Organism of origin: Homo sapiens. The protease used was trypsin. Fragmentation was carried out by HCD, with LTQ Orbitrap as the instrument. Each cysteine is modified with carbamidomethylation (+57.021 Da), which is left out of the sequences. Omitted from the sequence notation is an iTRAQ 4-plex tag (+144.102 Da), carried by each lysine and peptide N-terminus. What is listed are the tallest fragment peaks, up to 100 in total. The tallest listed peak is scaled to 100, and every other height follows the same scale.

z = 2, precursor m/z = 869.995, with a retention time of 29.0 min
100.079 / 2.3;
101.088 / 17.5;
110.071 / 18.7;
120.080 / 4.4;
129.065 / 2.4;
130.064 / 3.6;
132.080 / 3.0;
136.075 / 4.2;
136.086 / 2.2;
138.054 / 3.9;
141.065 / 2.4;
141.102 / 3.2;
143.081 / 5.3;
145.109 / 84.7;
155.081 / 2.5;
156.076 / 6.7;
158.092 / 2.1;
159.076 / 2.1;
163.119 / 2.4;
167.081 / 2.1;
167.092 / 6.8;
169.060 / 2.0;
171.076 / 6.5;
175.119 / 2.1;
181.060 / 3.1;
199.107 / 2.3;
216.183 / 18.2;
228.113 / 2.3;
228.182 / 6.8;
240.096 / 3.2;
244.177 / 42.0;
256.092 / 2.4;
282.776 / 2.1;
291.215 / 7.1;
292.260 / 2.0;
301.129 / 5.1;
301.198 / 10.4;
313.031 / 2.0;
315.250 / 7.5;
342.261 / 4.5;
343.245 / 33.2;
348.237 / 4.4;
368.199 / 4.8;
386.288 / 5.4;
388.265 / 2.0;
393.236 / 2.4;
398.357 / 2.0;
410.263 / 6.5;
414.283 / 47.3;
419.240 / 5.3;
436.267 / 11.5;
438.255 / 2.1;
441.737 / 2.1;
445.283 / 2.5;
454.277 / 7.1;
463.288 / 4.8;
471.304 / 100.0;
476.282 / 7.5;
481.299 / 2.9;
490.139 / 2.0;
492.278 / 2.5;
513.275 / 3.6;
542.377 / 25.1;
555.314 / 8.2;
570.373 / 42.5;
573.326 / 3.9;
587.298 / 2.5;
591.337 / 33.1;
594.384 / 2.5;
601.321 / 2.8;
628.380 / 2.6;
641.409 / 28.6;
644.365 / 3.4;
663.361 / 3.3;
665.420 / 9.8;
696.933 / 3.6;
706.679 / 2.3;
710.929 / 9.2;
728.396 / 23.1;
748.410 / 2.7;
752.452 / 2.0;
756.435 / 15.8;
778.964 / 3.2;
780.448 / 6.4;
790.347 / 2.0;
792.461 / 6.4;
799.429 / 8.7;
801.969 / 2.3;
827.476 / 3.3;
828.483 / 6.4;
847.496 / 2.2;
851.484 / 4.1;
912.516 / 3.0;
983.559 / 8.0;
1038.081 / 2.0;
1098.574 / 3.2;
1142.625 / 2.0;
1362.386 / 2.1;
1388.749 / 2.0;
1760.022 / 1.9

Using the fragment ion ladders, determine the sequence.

From precursor m/z 869.995 and charge 2+, the neutral mass comes to 1737.975 Da.

The y series is read from the C-terminus and starts from water plus a proton (19.018):
y1 156.076: +137.058 = H
y3 591.337: +435.261 = a gap that fits K(+144.10) + Y (order open)
y4 728.396: +137.059 = H
y5 799.429: +71.033 = A
y6 912.516: +113.087 = L/I
y7 983.559: +71.043 = A
y8 1098.574: +115.015 = perhaps D
MH+ - last y ion: 640.41 = an unread stretch

Reading the b ions from the N-terminus, with a proton (1.007) as the start:
b1 244.177: +243.170 = V with the terminal +144.10
b2 343.245: +99.068 = V
b3 414.283: +71.038 = A
b4 471.304: +57.021 = G
b5 570.373: +99.069 = V
b6 641.409: +71.036 = A
b7 756.435: +115.026 = perhaps D
b8 827.476: +71.041 = A

Together the steps give VVAGVA(115.026 Da)ALAH(435.261 Da)H, with each open stretch written as its mass. Read L as L or I.

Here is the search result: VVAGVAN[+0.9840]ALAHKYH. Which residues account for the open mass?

N[+0.9840] weighs 115.027, for the gap of 115.026.
K[+144.1021]Y weighs 435.260, for the gap of 435.261.
Calculated mass 1737.977 Da; observed 1737.975 Da.

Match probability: 99%
Peaks accounted for: imm. H 110.071, AG internal 129.065, imm. Y 136.075, tag ion 145.109, y1 156.076, a1 216.183, b1 244.177, y2-H2O 301.129, a2 315.250, b2 343.245, a3 386.288, HK internal 410.263, b3 414.283, KY internal 436.267, b4 471.304, AHK internal 481.299, y7++ 492.278, a5 542.377, b5 570.373, y3-H2O 573.326, y3 591.337, LAHK internal 594.384, b6 641.409, AHKY internal 644.365, y11++ 663.361, b12++ 710.929, y4 728.396, y13++ 748.410, b7 756.435, b13++ 792.461, y5 799.429, b8 827.476, y6 912.516, y7 983.559, y8 1098.574